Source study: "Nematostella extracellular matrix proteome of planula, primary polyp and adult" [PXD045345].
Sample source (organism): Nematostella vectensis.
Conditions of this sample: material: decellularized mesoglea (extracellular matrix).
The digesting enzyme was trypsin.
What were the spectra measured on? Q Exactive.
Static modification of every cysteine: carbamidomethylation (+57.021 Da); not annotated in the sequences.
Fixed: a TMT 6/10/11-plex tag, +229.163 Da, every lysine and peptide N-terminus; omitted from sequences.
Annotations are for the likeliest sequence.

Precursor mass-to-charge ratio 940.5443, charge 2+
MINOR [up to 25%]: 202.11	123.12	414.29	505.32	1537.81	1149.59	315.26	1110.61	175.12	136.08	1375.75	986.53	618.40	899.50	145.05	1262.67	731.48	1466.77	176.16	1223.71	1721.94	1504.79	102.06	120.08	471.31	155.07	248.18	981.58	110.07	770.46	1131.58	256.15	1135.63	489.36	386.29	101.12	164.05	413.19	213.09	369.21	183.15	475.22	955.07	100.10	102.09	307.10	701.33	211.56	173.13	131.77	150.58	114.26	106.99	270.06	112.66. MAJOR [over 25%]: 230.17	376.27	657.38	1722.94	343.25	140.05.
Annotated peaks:
y1+ 376.27
y2+ 505.32
y3+ 618.40
y4+ 731.48
y6+ 981.58
y7+ 1110.61
y8+ 1223.71
y11+ 1466.77
y12+ 1537.81
b1+ 343.25
b2+ 414.29
b3+ 471.31
b5+ 657.38
b6+ 770.46
b7+ 899.50
b8+ 986.53
b9+ 1149.59
b10+ 1262.67
b11+ 1375.75
b12+ 1504.79
b9-H2O+ 1131.58
a1+ 315.26
a2+ 386.29
imm(E) 102.06
imm(Y) 136.08
tag ion 230.17
Assignment: LAGADIESYLLEK
Posterior probability: 99%
PTMs: only the fixed ones
Chemical formula: C80[13C]8H144N16[15N]2O26
Calculated monoisotopic mass: 1879.0708 Da
Mass error: +1.7 ppm
Intensity explained: 61%
Bonds covered: 11 of 12
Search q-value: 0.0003
Order taken from the database: A4-D5